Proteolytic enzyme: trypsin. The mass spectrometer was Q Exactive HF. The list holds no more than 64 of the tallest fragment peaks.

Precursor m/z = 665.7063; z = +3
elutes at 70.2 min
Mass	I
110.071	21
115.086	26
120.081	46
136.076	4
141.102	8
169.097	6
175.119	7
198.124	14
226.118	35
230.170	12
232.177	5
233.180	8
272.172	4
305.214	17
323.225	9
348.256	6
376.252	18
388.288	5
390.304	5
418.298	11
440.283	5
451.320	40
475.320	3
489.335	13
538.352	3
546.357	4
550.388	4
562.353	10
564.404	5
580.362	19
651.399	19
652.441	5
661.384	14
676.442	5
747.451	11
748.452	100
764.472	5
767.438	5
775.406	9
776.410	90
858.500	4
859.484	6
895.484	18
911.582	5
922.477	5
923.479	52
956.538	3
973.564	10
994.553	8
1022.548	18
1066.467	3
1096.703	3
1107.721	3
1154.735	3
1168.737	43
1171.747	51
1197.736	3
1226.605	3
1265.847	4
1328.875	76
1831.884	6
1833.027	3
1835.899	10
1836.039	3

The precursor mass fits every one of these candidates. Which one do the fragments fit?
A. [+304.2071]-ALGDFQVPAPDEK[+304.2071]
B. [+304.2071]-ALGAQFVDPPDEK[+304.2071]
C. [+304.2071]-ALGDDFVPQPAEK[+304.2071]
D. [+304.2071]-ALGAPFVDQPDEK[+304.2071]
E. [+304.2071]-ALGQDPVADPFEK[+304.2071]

C
The b and y ion matches total 6 for A, 5 for B, 12 for C, 5 for D and 5 for E.

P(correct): 99%
Fragment annotation: imm F = 120.081, int PA-CO = 141.102, int PA = 169.097, int PQ-CO = 198.124, int PQ = 226.118, intact tag = 305.214, a1 = 348.256, b1 = 376.252, y1 = 451.320, b2 = 489.335, b3 = 546.357, y2-H2O = 562.353, y2 = 580.362, y3 = 651.399, b4 = 661.384, y4 = 748.452, b5 = 776.410, y5-H2O = 858.500, y5-NH3 = 859.484, a6 = 895.484, b6 = 923.479, y6-NH3 = 956.538, y6 = 973.564, a7 = 994.553, b7 = 1022.548